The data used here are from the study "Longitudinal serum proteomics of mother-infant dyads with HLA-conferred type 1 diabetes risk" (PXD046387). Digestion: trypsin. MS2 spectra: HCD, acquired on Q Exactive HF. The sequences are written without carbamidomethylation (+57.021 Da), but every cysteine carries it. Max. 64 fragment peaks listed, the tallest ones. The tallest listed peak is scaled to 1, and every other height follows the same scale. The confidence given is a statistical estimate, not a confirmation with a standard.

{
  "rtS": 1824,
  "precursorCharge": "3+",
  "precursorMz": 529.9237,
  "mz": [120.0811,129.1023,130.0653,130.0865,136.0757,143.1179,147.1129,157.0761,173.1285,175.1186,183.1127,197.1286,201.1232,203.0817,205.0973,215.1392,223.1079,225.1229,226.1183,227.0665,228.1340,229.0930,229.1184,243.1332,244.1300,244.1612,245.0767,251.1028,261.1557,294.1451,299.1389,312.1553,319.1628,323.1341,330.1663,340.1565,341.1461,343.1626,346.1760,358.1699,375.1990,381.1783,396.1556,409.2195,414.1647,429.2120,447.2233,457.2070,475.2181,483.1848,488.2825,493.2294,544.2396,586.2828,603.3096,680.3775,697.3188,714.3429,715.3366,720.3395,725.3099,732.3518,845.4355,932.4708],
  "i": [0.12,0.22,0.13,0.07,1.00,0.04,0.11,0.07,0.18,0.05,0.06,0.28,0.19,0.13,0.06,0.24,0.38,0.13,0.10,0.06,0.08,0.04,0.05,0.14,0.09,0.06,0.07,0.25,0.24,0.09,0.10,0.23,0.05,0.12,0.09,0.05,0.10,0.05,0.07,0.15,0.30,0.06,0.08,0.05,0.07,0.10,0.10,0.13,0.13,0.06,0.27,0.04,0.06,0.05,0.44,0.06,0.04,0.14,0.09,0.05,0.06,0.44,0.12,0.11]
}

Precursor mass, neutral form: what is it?
1586.749 Da, i.e. (m/z − 1.00728) × 3.

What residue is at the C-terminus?
The residue is lysine (K).

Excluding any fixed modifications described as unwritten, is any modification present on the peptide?
Negative.

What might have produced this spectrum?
{"ELSYYSLEDLNNK": "secure"}

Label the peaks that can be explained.
147.11 y(1), 261.16 y(2), 375.20 y(3), 488.28 y(4), 603.31 y(5), 732.35 y(6), 845.44 y(7), 932.47 y(8), 243.13 b(2), 330.17 b(3), 493.23 b(4), 129.10 y(1)-H2O, 130.09 y(1)-NH3, 244.13 y(2)-NH3, 358.17 y(3)-NH3, 586.28 y(5)-NH3, 714.34 y(6)-H2O, 225.12 b(2)-H2O, 312.16 b(3)-H2O, 475.22 b(4)-H2O, 725.31 b(6)-H2O, 215.14 a(2), 173.13 int. LS-CO, 183.11 int. LS-H2O, 201.12 int. LS, 223.11 int. SY-CO, 227.07 int. ED-H2O, 228.13 int. LN, 229.09 int. NN, 229.12 int. DL, 245.08 int. ED, 251.10 int. SY, 343.16 int. DLN, 396.16 int. SYY-H2O, 414.16 int. SYY, 457.21 int. DLNN, 136.08 Imm-Y

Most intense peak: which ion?
The peak at m/z 136.0757 comes from Imm-Y, that is, the immonium ion of tyrosine.

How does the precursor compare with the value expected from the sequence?
The error is +1.8 ppm relative to the theoretical m/z of 529.9227.

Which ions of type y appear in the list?
y1, y2, y3, y4, y5, y6, y7 and y8.